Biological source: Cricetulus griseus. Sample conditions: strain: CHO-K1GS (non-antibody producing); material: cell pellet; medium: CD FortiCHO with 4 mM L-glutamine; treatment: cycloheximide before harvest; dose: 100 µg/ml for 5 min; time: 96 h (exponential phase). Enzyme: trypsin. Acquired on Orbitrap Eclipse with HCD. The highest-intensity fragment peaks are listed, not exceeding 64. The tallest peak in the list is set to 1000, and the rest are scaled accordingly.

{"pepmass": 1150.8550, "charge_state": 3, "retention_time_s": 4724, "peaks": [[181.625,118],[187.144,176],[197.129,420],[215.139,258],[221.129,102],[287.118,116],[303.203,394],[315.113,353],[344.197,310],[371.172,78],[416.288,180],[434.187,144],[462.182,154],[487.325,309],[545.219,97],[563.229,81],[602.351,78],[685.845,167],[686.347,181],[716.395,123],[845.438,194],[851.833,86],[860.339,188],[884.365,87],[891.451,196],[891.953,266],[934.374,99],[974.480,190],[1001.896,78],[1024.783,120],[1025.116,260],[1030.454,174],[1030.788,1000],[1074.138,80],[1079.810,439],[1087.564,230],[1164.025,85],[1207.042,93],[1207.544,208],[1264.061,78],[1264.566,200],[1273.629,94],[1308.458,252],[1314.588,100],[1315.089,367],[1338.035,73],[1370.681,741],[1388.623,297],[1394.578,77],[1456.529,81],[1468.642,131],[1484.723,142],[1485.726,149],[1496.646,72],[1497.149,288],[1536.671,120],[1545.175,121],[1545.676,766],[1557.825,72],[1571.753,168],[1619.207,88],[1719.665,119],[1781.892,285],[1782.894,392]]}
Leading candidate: ITFPGC[Carbamidomethyl]FTNSC[Carbamidomethyl]C[Carbamidomethyl]SHPLSNPGELEENDAIGVK
Match confidence: secure, 99%
Modified residues: carbamidomethylation on C6, carbamidomethylation on C11 and carbamidomethylation on C12 | Calculated mass: 3449.5326 Da | Precursor error: +3.1 ppm | Matched intensity: 56% | Bonds covered: 19 of 30 | Measured neutral mass: 3449.543 Da | Order not fixed by the main ion series: I1-T2, G5-F7, S10-H14, P15-L16, G20-E21, G29-K31
Annotated peaks: 187.144 a2; 197.129 b2-H2O; 215.139 b2; 303.203 y3; 315.113 int PGC[Carbamidomethyl]; 344.197 b3-H2O; 416.288 y4; 462.182 int FPGC[Carbamidomethyl]; 487.325 y5; 563.229 int PGC[Carbamidomethyl]FT; 602.351 y6; 685.845 y13 2+; 686.347 y13 2+ 13C; 716.395 y7; 845.438 y8; 891.451 y17 2+; 891.953 y17 2+ 13C; 974.480 y9; 1030.454 y28 3+; 1087.564 y10; 1207.042 y22 2+; 1207.544 y22 2+ 13C; 1264.061 y23 2+; 1264.566 y23 2+ 13C; 1273.629 y12; 1314.588 y24 2+; 1370.681 y13; 1484.723 y14; 1485.726 y14 13C; 1496.646 y27 2+; 1536.671 y28-NH3 2+; 1545.175 y28 2+; 1571.753 y15; 1781.892 y17; 1782.894 y17 13C